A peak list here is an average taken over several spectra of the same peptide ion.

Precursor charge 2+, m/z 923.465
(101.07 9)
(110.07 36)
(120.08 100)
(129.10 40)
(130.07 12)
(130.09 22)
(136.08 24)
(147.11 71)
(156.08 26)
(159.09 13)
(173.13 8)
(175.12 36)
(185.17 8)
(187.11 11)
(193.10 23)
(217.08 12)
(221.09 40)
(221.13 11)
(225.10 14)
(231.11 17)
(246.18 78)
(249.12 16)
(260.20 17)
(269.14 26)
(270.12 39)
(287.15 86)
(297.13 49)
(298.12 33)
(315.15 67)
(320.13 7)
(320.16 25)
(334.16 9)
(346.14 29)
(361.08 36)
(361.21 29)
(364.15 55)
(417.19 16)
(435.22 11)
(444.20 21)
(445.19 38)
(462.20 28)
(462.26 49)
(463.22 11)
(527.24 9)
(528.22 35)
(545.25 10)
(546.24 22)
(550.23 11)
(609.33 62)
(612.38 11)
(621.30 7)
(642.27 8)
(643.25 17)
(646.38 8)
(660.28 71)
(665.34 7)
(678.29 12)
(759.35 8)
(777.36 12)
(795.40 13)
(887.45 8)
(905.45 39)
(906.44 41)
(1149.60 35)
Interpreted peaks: y1 +K at 147.11 | y2 +I at 260.20 | y6 at 646.38 | b2 +GY at 221.09 | b3 +V at 320.16 | b8++ at 444.20 | y1-H2O at 129.10 | y1-NH3 at 130.09 | a2 at 193.10 | immonium H at 110.07 | immonium Y at 136.08
Candidate: GYVVTN(deam)N(deam)HVVDN(deam)ATVIK
Confidence in the match: strong
Species: Escherichia coli
Stretches of unproven order: G1-Y2, V4-H8, V9-D11, N12-V15

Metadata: The sample originates from Escherichia coli. Fragmentation was done with HCD.